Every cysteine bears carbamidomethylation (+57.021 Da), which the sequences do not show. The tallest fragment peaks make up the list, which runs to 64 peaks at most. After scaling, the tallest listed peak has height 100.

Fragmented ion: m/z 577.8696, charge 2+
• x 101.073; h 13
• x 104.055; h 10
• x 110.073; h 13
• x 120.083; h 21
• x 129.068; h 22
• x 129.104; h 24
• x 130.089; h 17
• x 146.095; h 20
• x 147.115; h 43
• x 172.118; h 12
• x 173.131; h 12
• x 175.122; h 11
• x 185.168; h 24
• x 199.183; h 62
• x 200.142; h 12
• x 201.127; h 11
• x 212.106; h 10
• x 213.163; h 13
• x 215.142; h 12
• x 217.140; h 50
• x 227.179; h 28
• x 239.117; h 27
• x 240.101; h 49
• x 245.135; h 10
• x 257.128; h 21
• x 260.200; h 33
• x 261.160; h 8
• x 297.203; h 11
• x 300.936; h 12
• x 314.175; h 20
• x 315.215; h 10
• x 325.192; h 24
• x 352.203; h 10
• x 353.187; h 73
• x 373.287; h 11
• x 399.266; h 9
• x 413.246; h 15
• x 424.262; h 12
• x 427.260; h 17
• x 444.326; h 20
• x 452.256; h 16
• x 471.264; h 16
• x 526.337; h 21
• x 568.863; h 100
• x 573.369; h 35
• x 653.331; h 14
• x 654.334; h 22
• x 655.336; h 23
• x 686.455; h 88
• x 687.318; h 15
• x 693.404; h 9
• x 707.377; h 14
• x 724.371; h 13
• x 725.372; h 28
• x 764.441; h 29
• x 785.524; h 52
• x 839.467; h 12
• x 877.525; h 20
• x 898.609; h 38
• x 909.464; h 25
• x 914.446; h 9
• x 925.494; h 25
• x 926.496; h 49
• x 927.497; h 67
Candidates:
- QQLVIEAIIK (99%)
Precursor error: +15.2 ppm; Bond coverage: 8 of 9; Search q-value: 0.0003; Measured neutral mass: 1153.725 Da
Peak assignments: a1 at 101.073; y1-H2O at 129.104; y1-NH3 at 130.089; y1 at 147.115; LV-CO internal at 185.168; II-CO internal at 199.183; LV internal at 213.163; II internal at 227.179; b2-H2O at 239.117; b2-NH3 at 240.101; b2 at 257.128; y2 at 260.200; IEA internal at 314.175; b3-H2O at 352.203; b3-NH3 at 353.187; y3 at 373.287; VIEA internal at 413.246; IEAI internal at 427.260; y4 at 444.326; b4-NH3 at 452.256; precursor-H2O 2+ at 568.863; y5 at 573.369; y6 at 686.455; b6-H2O at 693.404; b7-H2O at 764.441; y7 at 785.524; b8-H2O at 877.525; y8 at 898.609

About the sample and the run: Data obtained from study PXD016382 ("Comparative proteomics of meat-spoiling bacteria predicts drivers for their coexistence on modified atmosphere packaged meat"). Sample details: material: bacterial cells; medium: meat simulation medium; time: exponential growth phase. Proteins were subjected to digestion with trypsin. Instrument and fragmentation method: Q Exactive HF-X, HCD.